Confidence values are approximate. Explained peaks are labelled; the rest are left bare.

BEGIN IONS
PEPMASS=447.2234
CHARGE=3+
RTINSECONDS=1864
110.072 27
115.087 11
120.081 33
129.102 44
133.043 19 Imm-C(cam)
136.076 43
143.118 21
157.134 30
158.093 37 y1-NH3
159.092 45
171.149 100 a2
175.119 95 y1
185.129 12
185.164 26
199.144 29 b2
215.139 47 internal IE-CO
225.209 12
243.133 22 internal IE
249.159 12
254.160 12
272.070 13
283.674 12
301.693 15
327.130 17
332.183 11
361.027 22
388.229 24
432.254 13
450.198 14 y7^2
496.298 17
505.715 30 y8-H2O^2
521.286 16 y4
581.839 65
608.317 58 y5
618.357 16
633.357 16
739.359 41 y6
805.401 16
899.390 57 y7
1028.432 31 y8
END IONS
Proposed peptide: VVIEC[Carbamidomethyl]MSSMKR
Reliability: almost certain, 99%
Other contenders: -
PTMs: carbamidomethylation on C5
Calculated monoisotopic mass: 1338.6458 Da
Matched intensity: 50%
Bonds covered: 7 of 10
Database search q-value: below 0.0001
Protein's organism: Streptomyces peucetius
Observed mass: 1338.648 Da

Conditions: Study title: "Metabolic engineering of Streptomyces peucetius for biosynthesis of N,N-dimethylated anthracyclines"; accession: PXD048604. Sample species: Streptomyces peucetius subsp. caesius. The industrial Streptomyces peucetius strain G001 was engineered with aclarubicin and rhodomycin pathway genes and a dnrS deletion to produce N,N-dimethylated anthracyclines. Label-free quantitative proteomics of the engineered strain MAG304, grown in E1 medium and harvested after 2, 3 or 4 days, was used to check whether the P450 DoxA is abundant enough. enzyme=trypsin. The instrument was Q Exactive HF, and the fragmentation method was HCD.